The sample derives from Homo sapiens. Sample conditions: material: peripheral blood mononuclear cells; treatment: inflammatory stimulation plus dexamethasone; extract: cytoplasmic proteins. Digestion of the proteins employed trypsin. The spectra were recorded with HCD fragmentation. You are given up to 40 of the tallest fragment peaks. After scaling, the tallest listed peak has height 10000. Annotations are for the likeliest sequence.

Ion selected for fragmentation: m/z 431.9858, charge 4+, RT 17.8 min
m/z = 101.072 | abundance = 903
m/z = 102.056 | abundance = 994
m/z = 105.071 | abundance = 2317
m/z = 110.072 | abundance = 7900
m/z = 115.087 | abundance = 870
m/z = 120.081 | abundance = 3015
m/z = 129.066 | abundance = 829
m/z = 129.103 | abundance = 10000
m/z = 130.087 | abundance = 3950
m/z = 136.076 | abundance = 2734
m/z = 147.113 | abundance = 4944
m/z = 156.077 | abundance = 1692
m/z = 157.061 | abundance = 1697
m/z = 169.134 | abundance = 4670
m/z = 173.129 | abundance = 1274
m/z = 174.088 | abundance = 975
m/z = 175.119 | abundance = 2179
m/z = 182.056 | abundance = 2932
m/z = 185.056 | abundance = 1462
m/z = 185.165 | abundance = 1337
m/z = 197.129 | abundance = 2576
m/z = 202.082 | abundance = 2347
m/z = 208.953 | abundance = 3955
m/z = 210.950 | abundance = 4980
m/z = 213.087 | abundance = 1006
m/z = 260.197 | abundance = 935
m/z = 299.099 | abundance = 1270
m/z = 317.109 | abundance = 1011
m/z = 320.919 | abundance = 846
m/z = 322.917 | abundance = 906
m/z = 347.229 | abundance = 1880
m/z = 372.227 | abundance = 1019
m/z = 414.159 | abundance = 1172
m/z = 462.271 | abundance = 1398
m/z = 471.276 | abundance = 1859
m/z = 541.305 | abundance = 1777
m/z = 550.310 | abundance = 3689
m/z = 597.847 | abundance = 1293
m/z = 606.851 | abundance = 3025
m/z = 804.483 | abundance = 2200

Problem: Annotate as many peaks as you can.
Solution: y1+ at 147.11, y2+ at 260.20, y3+ at 347.23, y7+ at 804.48, y8++ at 471.28, y10++ at 550.31, y11++ at 606.85, b2+ at 202.08, b3+ at 317.11, b4+ at 414.16, y1-H2O+ at 129.10, y1-NH3+ at 130.09, y8-H2O++ at 462.27, y10-H2O++ at 541.31, y11-H2O++ at 597.85, b2-NH3+ at 185.06, b3-H2O+ at 299.10, a2+ at 174.09, PV-CO internal at 169.13, PV internal at 197.13, DP internal at 213.09, Imm-E at 102.06, Imm-H at 110.07

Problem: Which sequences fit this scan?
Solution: NSDPVIGTHTEKVSLK (prob. 99%)

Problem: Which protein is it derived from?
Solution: SAM domain-containing protein SAMSN-1 (SAMSN1, Q9NSI8), residues 106 to 121.